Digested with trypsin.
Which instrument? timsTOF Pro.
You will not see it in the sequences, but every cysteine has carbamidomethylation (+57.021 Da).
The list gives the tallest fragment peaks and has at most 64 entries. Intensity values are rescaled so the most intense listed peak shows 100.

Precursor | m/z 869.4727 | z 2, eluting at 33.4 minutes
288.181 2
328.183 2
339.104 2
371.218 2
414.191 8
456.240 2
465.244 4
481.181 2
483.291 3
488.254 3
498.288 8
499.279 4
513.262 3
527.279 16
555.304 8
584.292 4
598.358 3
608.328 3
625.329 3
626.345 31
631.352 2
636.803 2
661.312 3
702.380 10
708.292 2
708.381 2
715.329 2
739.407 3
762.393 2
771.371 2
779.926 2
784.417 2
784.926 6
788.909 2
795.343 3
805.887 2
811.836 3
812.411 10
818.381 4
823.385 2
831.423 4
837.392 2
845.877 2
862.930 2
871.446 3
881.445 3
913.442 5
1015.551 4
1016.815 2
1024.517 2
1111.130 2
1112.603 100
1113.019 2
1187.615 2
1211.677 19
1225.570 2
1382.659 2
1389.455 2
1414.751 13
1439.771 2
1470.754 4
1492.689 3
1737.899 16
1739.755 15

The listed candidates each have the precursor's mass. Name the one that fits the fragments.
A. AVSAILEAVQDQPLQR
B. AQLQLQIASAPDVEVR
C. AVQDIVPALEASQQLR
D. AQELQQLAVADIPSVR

Result: C, AVQDIVPALEASQQLR.

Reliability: 99%
Explained peaks:
y5 631.352
y6 702.380
y7 831.423
y9 1015.551
y10 1112.603
y11 1211.677
y13 1439.771
y14^2 784.417
b4 414.191
b5 527.279
b6 626.345
y9-H2O^2 499.279
b6-H2O 608.328
internal DIV 328.183
internal VQDI 456.240